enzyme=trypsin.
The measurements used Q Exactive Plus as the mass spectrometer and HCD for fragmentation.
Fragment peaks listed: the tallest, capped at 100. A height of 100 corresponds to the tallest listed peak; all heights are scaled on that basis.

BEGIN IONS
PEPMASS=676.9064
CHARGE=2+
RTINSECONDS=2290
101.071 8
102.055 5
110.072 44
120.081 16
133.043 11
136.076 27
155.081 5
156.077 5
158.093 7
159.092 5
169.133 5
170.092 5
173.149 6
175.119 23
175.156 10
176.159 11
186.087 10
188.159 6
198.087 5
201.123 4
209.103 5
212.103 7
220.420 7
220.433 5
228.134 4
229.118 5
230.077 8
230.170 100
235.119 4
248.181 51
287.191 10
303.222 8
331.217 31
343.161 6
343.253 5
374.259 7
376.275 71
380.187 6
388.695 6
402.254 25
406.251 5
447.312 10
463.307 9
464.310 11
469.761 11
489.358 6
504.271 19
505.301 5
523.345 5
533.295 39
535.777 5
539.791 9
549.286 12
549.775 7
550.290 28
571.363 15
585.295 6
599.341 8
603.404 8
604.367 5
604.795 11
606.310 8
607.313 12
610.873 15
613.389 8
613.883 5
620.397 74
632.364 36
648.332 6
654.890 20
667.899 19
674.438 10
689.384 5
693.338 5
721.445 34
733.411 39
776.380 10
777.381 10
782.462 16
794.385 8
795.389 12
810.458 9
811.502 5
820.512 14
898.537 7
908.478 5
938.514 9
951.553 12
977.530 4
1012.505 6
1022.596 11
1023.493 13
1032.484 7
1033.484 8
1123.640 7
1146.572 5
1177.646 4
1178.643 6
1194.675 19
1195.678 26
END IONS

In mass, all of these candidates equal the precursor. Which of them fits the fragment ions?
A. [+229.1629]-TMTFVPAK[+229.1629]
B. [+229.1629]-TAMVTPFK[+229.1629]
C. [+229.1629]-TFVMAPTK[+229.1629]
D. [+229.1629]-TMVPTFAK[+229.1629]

[+229.1629]-TAMVTPFK[+229.1629], labeled B. Matched b and y ion counts: 5 for A, 13 for B, 4 for C and 5 for D.

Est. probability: 0.99
What each peak is:
120.081 imm(F)
230.170 intact tag
303.222 a1
331.217 b1
374.259 a2
376.275 y1
402.254 b2
505.301 a3
523.345 y2
533.295 b3
604.367 a4
620.397 y3
632.364 b4
667.899 precursor-H2O²⁺
721.445 y4
733.411 b5
820.512 y5
951.553 y6
977.530 b7
1022.596 y7